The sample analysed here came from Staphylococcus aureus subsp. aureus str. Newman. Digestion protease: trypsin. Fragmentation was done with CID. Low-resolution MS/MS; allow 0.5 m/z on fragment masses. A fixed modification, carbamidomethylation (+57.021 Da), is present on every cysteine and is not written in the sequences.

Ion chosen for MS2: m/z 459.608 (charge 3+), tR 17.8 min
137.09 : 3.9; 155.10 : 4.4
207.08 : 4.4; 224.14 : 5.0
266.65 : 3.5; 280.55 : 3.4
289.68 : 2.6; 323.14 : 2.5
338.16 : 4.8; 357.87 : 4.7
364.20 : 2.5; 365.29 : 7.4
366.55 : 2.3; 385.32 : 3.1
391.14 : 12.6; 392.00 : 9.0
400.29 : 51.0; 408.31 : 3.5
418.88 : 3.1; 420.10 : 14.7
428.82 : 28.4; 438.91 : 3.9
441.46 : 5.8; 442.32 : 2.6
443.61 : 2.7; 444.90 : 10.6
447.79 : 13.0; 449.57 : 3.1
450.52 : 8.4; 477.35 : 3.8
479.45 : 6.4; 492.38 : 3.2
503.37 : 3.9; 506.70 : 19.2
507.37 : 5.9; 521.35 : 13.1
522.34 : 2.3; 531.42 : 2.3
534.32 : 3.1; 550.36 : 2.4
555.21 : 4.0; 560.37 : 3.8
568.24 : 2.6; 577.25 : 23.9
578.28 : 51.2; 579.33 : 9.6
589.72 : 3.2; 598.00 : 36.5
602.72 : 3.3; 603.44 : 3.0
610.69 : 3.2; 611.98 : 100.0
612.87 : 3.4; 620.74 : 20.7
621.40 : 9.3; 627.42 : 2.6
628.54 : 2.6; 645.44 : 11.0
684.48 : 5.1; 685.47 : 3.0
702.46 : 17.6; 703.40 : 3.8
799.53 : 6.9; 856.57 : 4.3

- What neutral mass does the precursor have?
  1375.802 Da [(m/z − 1.00728) × 3].

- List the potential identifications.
  1. GR(+10)PVTGPGNR(+10)PLK(+8) | very high, 99%

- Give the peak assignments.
  * 155.10 = y1
* 365.29 = y3
* 531.42 = y4
* 645.44 = y5
* 702.46 = y6
* 799.53 = y7
* 400.29 = y7^2
* 856.57 = y8
* 428.82 = y8^2
* 479.45 = y9^2
* 577.25 = y11^2
* 224.14 = b2
* 521.35 = b5
* 578.28 = b6
* 289.68 = b6^2
* 506.70 = b10^2
* 611.98 = b12^2
* 627.42 = y5-18
* 560.37 = b6-18
* 522.34 = b5 isotope
* 579.33 = b6 isotope
* 703.40 = y6 isotope

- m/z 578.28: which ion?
  Peak m/z 578.28 -> b6: the first 6 residues (GRPVTG), charge 1+.